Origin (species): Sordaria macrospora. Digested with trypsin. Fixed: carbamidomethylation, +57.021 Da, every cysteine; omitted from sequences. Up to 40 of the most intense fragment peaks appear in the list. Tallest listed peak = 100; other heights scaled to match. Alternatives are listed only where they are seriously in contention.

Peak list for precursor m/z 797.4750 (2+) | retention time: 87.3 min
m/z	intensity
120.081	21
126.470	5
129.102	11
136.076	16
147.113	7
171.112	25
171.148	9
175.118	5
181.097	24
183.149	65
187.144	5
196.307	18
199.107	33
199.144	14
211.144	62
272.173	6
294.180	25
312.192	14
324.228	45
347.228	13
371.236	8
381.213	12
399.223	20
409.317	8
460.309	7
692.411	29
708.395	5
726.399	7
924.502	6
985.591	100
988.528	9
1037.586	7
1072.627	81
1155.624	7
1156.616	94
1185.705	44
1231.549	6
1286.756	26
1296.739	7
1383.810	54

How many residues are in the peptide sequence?
Number of residues: 15.

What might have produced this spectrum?
PLPTLSPTDVLISIK
Probability correct: 0.99

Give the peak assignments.
129.102: y1-H2O
147.113: y1
171.112: internal PT-CO
181.097: internal PT-H2O
183.149: a2
199.107: internal PT
211.144: b2
294.180: internal LPT-H2O
312.192: internal LPT
347.228: y3
399.223: internal PTLS
460.309: y4
692.411: y13^2+
985.591: y9
1072.627: y10
1185.705: y11
1286.756: y12
1383.810: y13

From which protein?
Enoyl reductase (ER) domain-containing protein (SMACR_06812, A0A8S8ZI93), residues 22 to 36.

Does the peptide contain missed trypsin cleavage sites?
None were missed.

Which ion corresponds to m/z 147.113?
Assignment for m/z 147.113: y1, i.e. the last residue (K), charge 1+.